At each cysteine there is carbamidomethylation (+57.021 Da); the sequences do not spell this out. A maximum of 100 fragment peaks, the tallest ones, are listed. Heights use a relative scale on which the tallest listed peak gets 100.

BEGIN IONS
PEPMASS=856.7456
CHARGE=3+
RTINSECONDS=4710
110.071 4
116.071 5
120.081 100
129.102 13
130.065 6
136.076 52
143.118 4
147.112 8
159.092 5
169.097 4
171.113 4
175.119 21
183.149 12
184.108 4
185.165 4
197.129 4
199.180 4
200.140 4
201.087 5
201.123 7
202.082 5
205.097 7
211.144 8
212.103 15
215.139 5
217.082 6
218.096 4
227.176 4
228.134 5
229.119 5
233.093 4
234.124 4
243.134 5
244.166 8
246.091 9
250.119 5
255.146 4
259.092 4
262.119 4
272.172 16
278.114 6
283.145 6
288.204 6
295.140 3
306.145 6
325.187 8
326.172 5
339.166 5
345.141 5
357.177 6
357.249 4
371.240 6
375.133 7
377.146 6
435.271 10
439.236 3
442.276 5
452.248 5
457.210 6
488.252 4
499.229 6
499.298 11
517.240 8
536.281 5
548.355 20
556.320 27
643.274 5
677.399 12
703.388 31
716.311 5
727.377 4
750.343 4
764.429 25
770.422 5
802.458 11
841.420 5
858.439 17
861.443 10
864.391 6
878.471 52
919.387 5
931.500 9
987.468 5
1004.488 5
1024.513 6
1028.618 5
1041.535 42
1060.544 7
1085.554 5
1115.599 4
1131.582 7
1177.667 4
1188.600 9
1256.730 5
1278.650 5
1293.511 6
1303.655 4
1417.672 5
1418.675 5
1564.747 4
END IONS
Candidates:
1. FGTPNPLNYFDNFYNSELFLR, probability 0.99
Modifications: none
Elemental formula: C122H166N28O34
Theoretical neutral mass: 2567.2121 Da
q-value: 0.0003
Precursor neutral mass: 2567.215 Da
Peak assignments:
120.081	imm. F
136.076	imm. Y
175.119	y1
183.149	int(PL-CO)
184.108	int(PN-CO)
200.140	int(LN-CO)
202.082	int(NS)
205.097	b2
211.144	int(PL)
212.103	int(PN)
215.139	int(EL-CO)
217.082	int(SE)
228.134	int(LN)
234.124	int(NF-CO)
243.134	int(EL)
250.119	int(NY-CO)
262.119	int(NF)
278.114	int(NY)
288.204	y2
306.145	b3
325.187	int(NPL)
377.146	int(FDN)
435.271	y3
488.252	int(PLNY)
499.229	b5-H2O
517.240	b5
536.281	int(PNPLN)
548.355	y4
677.399	y5
727.377	b7
750.343	int(PLNYFD)
764.429	y6
841.420	b8
861.443	y7-NH3
878.471	y7
1004.488	b9
1024.513	y8-NH3
1041.535	y8
1188.600	y9
1417.672	y11
1418.675	y11+i
1564.747	y12

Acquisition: The protease here was trypsin. Spectra were recorded on Orbitrap Exploris 480 using HCD fragmentation.